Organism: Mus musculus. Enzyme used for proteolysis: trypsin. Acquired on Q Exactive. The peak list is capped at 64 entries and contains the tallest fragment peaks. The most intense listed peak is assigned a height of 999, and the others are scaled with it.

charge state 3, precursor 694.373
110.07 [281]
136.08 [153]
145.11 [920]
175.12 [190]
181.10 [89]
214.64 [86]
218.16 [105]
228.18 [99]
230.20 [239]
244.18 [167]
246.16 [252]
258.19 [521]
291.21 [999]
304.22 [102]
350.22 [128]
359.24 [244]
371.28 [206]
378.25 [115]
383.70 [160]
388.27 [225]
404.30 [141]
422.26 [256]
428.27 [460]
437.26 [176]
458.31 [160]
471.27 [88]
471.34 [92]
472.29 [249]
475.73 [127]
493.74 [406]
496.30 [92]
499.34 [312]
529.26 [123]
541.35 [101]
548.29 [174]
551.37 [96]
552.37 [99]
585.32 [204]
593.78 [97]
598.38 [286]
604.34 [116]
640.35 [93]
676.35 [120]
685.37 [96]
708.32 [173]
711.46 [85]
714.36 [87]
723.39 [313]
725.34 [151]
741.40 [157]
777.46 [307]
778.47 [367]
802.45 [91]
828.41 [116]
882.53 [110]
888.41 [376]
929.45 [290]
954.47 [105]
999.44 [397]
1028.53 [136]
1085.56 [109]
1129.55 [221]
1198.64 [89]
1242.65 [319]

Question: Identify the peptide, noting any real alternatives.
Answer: [iTRAQ4plex]-HTISGTPTEMGNLGLHK[iTRAQ4plex], confident, 99%

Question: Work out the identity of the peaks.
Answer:
m/z 110.07: Imm-H
m/z 145.11: whole tag
m/z 214.64: y2^2
m/z 291.21: y1
m/z 428.27: y2
m/z 496.30: b3
m/z 541.35: y3
m/z 598.38: y4
m/z 640.35: b5
m/z 711.46: y5
m/z 723.39: b6-18
m/z 741.40: b6
m/z 882.53: y7

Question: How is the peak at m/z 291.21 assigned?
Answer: m/z 291.21 is identified as y1, representing the last residue (K), charge 1+.